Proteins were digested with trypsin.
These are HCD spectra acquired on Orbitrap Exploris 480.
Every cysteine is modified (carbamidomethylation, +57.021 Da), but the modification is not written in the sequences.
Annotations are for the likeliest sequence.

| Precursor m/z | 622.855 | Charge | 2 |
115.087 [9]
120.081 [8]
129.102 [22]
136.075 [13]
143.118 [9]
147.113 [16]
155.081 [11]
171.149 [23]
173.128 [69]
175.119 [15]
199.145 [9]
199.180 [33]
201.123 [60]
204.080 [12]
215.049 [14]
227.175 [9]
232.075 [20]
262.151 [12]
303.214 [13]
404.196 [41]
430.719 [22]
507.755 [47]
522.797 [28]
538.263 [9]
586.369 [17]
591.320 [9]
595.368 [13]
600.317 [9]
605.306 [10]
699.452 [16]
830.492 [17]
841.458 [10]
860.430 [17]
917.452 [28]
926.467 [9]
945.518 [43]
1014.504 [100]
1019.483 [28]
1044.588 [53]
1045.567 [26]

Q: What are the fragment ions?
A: y1 = 147.113 | y5 = 586.369 | y6 = 699.452 | y7 = 830.492 | y8 = 945.518 | y9 = 1044.588 | y9++ = 522.797 | b2 = 201.123 | y1-H2O = 129.102 | a2 = 173.128

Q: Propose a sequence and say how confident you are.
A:
1. TVVDMISRPVK (secure, 99%)

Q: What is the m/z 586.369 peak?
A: That peak, m/z 586.369, is y5: the last 5 residues (SRPVK), charge 1+.

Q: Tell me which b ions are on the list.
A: b2.

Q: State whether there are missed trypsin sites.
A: No missed sites.

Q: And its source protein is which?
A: DNA polymerase III subunit alpha (DWZ95_05860, A0A415NCJ7, Bacteroides intestinalis), residues 1232 to 1242; number of other genes with the same peptide: 6.